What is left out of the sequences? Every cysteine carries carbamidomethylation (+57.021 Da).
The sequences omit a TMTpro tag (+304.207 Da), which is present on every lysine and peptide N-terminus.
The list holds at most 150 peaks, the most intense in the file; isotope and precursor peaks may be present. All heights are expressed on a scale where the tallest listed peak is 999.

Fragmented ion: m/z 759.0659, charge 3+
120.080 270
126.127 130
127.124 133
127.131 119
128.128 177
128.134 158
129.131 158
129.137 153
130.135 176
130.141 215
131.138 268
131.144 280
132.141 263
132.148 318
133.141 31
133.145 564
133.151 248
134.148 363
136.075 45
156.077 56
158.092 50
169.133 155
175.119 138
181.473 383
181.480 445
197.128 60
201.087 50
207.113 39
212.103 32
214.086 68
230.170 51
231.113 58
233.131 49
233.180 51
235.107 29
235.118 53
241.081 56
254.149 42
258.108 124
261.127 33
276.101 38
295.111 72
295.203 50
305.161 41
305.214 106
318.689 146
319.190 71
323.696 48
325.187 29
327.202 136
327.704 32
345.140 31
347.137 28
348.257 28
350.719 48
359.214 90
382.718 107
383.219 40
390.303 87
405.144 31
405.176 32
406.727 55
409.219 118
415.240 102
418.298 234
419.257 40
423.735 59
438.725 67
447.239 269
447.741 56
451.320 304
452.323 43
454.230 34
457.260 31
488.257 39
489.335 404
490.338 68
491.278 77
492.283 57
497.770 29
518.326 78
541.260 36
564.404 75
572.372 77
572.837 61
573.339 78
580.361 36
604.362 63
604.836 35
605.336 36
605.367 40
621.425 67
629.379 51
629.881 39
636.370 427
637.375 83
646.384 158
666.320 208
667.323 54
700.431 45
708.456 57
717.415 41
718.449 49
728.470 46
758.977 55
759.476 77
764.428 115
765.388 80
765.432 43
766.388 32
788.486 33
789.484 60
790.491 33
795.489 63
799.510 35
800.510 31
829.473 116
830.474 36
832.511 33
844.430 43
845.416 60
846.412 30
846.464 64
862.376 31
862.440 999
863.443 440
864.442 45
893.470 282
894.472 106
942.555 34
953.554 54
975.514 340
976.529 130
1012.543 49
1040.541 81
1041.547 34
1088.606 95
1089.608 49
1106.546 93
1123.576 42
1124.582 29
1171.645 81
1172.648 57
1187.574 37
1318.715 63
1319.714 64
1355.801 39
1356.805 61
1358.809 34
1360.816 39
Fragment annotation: {"175.12": "y1", "409.22": "y3", "666.32": "y6", "765.39": "y7", "862.44": "y8", "1088.61": "y10", "418.30": "b1", "489.34": "b2", "636.37": "b3", "764.43": "b4", "893.47": "b5", "1040.54": "b6", "1187.57": "b7", "158.09": "y1-NH3", "305.16": "y2-NH3", "844.43": "y8-H2O", "845.42": "y8-NH3", "1171.65": "y11-CH4SO", "1318.72": "y12-CH4SO", "572.37": "b3-CH4SO", "700.43": "b4-CH4SO", "829.47": "b5-CH4SO", "1123.58": "b7-CH4SO", "390.30": "a1", "1012.54": "a6", "169.13": "internal PV-CO", "197.13": "internal PV", "201.09": "internal AE", "207.11": "internal SF-CO", "233.13": "internal M(+15.99)I-CO", "235.11": "internal SF", "254.15": "internal PVG", "258.11": "internal QE", "261.13": "internal M(+15.99)I", "276.10": "internal M(+15.99)Q", "295.11": "internal FM(+15.99)", "325.19": "internal PVGA", "345.14": "internal GAES", "347.14": "internal AM(+15.99)Q", "405.14": "internal M(+15.99)QE", "405.18": "internal QEF", "454.23": "internal PVGAE", "541.26": "internal PVGAES", "120.08": "immonium F", "305.21": "whole tag", "126.13": "reporter ion", "127.12": "reporter ion", "127.13": "reporter ion", "128.13": "reporter ion", "128.13": "reporter ion", "129.13": "reporter ion", "129.14": "reporter ion", "130.14": "reporter ion", "130.14": "reporter ion", "131.14": "reporter ion", "131.14": "reporter ion", "132.14": "reporter ion", "132.15": "reporter ion", "133.14": "reporter ion", "133.15": "reporter ion", "133.15": "reporter ion", "134.15": "reporter ion", "490.34": "b2 iso1", "637.38": "b3 iso1", "667.32": "y6 iso1", "765.43": "b4 iso1", "766.39": "y7 iso1", "830.47": "b5-CH4SO iso1", "863.44": "y8 iso1", "864.44": "y8 iso2", "894.47": "b5 iso1", "1041.55": "b6 iso1", "1089.61": "y10 iso1", "1124.58": "b7-CH4SO iso1", "1172.65": "y11-CH4SO iso1", "1319.71": "y12-CH4SO iso1"}
Candidate: LAM(+15.99)QEFM(+15.99)ILPVGAESFR
Confidence in the match: 99%
Theoretical neutral mass: 2274.1713 Da; Matched intensity: 64%; Bond coverage: 12 of 16; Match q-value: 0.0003; Order not shown by the fragments: G12-E14, S15-F16
Another precursor seems to contribute: NVQAEEMVEFSSGLK, charge 3, m/z 759.41; its peaks: y1 451.32, b2 518.33, y2 564.40, y3 621.43, b3 646.38, y4 708.46, y5 795.49, b5 846.46, y6 942.56, b7 1106.55

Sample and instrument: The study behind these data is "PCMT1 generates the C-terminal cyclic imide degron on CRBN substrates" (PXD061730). Species listed for the study: Homo sapiens and Mus musculus. Proteolysis was carried out with trypsin. Measured on Orbitrap Eclipse (HCD).